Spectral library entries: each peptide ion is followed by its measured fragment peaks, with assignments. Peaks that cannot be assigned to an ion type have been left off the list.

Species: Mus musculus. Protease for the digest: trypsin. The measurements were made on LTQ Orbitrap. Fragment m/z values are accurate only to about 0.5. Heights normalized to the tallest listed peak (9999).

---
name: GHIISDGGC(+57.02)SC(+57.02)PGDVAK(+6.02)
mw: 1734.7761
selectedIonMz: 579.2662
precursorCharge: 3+
ions:
  296.8: 1547  # y6^2
  483.9: 1598  # b10-18^2
  500.3: 1885  # y9^2
  563.8: 9492  # b11-18^2
  592.4: 9999  # y6
  737.5: 1584  # b8
  748.0: 2021  # b15-18^2
  752.5: 3792  # y7
  756.9: 3497  # b15^2
  792.4: 4107  # b16^2
  839.5: 3379  # y8
  897.5: 1282  # b9
Conf.: very strong

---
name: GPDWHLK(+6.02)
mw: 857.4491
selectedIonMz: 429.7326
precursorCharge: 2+
ions:
  127.3: 499  # a2
  153.1: 1304  # y1
  155.2: 749  # b2
  266.3: 2292  # y2
  270.1: 2467  # b3
  352.6: 2868  # y5^2
  401.1: 4231  # y6^2
  403.2: 2037  # y3
  420.9: 9999  # p-18^2
  456.2: 536  # b4
  589.3: 4748  # y4
  590.4: 1048  # y4 iso1
  593.1: 4365  # b5
  594.2: 1459  # b5 iso1
  686.2: 696  # y5-18
  688.3: 475  # b6-18
  704.2: 7314  # y5
  705.4: 2074  # y5 iso1
  706.3: 5537  # b6
  707.3: 1974  # b6 iso1
Conf.: very strong

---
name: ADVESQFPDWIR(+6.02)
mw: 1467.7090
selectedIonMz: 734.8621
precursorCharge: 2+
ions:
  294.3: 625  # y2
  415.2: 913  # b4
  480.4: 1003  # y3
  502.2: 409  # b5
  595.3: 346  # y4
  612.2: 836  # b6-18
  630.5: 2973  # b6
  633.0: 371  # y10-18^2
  642.0: 1044  # y10^2
  690.6: 423  # y11-18^2
  692.5: 9999  # y5
  725.8: 3454  # p-18^2
  759.3: 1609  # b7-18
  777.3: 5131  # b7
  839.5: 6777  # y6
  950.5: 362  # y7-17
  967.5: 1054  # y7
  1054.6: 2394  # y8
  1175.5: 1710  # b10
  1183.7: 554  # y9
Conf.: very strong